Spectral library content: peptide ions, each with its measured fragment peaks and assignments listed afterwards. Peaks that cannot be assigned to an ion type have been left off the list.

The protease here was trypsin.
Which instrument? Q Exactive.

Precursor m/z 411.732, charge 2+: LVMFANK
- 72.0816/388 immonium V
- 84.0812/67 immonium K-NH3
- 86.0971/999 immonium L/I
- 104.0532/70 immonium M
- 120.0812/322 immonium F
- 129.1023/190 y1-H2O
- 130.0864/45 y1-NH3
- 147.1128/96 y1
- 185.1652/542 a2
- 213.1598/113 b2
- 244.1291/54 y2-NH3
- 251.1216/109 internal MF-CO
- 261.1557/145 y2
- 279.1161/108 internal MF
- 332.1927/134 y3
- 350.1537/61 internal MFA
- 479.2624/115 y4
- 610.3011/214 y5
- 709.3763/41 y6
Match probability: 0.99

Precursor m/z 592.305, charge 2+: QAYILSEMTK
- 84.0449/109 immonium E-H2O
- 84.0813/185 immonium K-NH3
- 86.0972/999 immonium L/I
- 129.1025/278 y1-H2O
- 130.0865/145 y1-NH3
- 136.0760/446 immonium Y
- 147.1129/240 y1
- 182.0924/155 b2-H2O
- 200.1032/150 b2
- 248.1604/212 y2
- 345.1558/126 b3-H2O
- 379.2010/156 y3
- 595.2756/433 y5
- 708.3602/590 y6
- 787.3943/109 b7-H2O
- 821.4449/237 y7
- 984.5054/221 y8
Match probability: 0.99